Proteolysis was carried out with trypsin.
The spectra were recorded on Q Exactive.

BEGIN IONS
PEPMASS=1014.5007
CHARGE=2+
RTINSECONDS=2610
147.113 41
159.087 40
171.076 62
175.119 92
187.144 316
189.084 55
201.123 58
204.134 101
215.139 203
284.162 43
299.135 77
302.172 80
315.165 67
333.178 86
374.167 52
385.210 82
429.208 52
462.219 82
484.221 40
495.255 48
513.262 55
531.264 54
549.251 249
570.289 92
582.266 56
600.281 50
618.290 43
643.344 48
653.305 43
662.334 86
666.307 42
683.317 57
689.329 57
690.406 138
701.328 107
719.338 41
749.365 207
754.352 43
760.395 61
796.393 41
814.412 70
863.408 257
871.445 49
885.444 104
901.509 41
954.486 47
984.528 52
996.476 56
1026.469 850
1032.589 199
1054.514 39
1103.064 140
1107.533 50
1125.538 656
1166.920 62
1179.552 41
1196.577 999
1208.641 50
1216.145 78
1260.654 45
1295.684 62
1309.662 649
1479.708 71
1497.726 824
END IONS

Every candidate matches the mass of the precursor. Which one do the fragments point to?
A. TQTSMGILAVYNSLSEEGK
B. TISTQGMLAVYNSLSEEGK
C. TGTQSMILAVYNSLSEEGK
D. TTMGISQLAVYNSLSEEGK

B
Ion types: b and y; matched: 13 for A, 16 for B, 13 for C and 13 for D.

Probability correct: 0.99
Assigned peaks:
* 1196.58 = y11
* 1026.47 = y9
* 1497.73 = y14
* 1125.54 = y10
* 1309.66 = y12
* 187.14 = a2
* 863.41 = y8
* 549.25 = y5
* 749.37 = y7
* 215.14 = b2
* 701.33 = b7-H2O
* 885.44 = b9-H2O
* 204.13 = y2
* 570.29 = b6-H2O
* 333.18 = y3
* 662.33 = y6
* 462.22 = y4
* 385.21 = b4-H2O
* 302.17 = b3
* 1479.71 = y14-H2O
* 814.41 = b8-H2O
* 315.17 = y3-H2O
* 201.12 = internal IS
* 513.26 = b5-H2O
* 374.17 = internal STQG
* 1107.53 = y10-H2O
* 284.16 = b3-H2O
* 147.11 = y1
* 719.34 = b7
* 1179.55 = y11-NH3